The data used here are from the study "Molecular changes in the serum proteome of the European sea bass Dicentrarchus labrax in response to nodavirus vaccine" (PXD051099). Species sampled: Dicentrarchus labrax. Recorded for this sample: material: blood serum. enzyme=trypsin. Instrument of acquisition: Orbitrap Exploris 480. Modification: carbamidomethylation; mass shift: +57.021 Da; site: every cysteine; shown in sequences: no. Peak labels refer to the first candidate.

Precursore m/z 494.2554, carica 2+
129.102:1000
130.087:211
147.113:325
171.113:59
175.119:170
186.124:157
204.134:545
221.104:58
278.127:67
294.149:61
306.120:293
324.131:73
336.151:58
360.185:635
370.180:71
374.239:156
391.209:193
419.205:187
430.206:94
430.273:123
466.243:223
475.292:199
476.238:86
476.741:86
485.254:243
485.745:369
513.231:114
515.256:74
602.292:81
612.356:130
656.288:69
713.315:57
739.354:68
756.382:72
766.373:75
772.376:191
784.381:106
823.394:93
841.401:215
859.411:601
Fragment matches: 129.102 [y1-H2O] | 859.411 [y8] | 204.134 [y2] | 485.745 [prec-NH3++] | 147.113 [y1] | 485.254 [prec-H2O++] | 841.401 [b8] | 130.087 [y1-NH3] | 475.292 [y5] | 772.376 [y7] | 186.124 [y2-H2O] | 374.239 [y4] | 612.356 [y6] | 513.231 [b4] | 784.381 [b7] | 430.206 [y8++] | 823.394 [b8-H2O] | 766.373 [b7-H2O] | 756.382 [a7] | 171.113 [GL internal] | 336.151 [b6++]
Match: KSCHTGLGK, 0.99
Share of listed intensity explained: 65%
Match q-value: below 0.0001
Measured neutral mass: 986.496 Da
Order not fixed by the main ion series: none